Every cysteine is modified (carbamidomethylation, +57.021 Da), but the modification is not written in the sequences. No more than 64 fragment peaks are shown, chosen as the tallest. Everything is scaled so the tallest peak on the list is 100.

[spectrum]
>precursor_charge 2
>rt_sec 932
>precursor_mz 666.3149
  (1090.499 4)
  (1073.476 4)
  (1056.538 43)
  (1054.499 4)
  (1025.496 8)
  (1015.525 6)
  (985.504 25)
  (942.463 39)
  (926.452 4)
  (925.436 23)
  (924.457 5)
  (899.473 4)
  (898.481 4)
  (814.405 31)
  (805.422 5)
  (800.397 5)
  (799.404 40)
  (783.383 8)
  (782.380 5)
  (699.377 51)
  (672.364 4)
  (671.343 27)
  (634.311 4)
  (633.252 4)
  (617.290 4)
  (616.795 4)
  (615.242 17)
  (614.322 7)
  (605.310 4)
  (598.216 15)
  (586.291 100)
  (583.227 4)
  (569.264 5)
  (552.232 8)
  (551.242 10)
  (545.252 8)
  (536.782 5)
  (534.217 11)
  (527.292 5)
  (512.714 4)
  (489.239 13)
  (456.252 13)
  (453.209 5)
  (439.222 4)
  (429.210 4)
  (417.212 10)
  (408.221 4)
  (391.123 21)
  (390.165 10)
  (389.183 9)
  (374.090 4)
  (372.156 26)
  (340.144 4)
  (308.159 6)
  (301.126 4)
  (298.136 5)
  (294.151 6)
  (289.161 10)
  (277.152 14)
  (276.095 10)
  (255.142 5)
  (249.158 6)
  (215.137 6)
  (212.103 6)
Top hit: ELM(+15.99)QDLPAENR
Estimated probability: 99%
Other candidates: none
Modifications: oxidation on M3
Calculated monoisotopic mass: 1330.6187 Da
Mass error: -2.6 ppm
Intensity explained: 48%
Cleavages seen: 7 of 10
Order taken from the database: E1-L2, A8-E9, N10-R11
Fragment ions: 215.137 (a2), 289.161 (y2), 298.136 (int(PAE)), 372.156 (b3-H2O), 389.183 (int(LM(+15.99)Q)), 390.165 (b3), 489.239 (y4), 545.252 (y9 2+), 569.264 (y5-NH3), 586.291 (y5), 615.242 (b5-H2O), 633.252 (b5), 634.311 (p-CH4SO 2+), 699.377 (y6), 814.405 (y7), 924.457 (y8-H2O), 925.436 (y8-NH3), 942.463 (y8), 1025.496 (y9-CH4SO)
Likely co-fragmented peptide: YIASVQGSAPSPR (2+, m/z 666.85): 277.152 (b2), 456.252 (y4), 527.292 (y5), 614.322 (y6), 671.343 (y7), 799.404 (y8), 985.504 (y10), 1056.538 (y11)

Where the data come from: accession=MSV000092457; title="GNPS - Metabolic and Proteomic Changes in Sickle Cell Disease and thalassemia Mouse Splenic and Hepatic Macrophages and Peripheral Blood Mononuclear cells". Biological source: Mus musculus. Recorded for this sample: material: spleen macrophages; health: beta-thalassemia; genotype: Hbbth3/+ (heterozygous beta1/beta2 globin deletion). The proteins were cleaved with trypsin. Recorded on timsTOF Pro 2.